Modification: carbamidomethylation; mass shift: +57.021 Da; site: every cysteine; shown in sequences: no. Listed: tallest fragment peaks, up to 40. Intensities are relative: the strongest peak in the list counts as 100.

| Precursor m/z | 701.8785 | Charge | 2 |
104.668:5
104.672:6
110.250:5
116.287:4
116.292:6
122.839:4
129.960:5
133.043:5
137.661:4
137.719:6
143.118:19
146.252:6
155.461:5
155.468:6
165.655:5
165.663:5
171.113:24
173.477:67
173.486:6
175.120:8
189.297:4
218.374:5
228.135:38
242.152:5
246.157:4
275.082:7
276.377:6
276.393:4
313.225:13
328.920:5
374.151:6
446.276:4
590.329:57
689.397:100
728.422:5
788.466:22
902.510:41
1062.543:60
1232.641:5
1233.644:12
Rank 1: VAGLCNVVGSSIAR (99%)
Mods: only the fixed ones; Monoisotopic mass: 1401.7398 Da
Annotation:
175.120	y_1
246.157	y_2
446.276	y_4
590.329	y_6
689.397	y_7
788.466	y_8
902.510	y_9
1062.543	y_10
1232.641	y_12
171.113	b_2
228.135	b_3
143.118	a_2
242.152	int AGL
275.082	int CN
374.151	int CNV
133.043	imm(C(cam))

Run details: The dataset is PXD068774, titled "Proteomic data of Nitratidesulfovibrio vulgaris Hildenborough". Material from Nitratidesulfovibrio vulgaris str. Hildenborough was analysed. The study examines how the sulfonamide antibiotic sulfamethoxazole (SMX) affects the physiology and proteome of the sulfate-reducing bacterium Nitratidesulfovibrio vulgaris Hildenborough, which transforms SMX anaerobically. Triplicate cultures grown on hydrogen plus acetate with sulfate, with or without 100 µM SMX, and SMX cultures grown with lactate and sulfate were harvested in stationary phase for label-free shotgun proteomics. Proteolytic enzyme: trypsin. These are HCD spectra acquired on Orbitrap Fusion.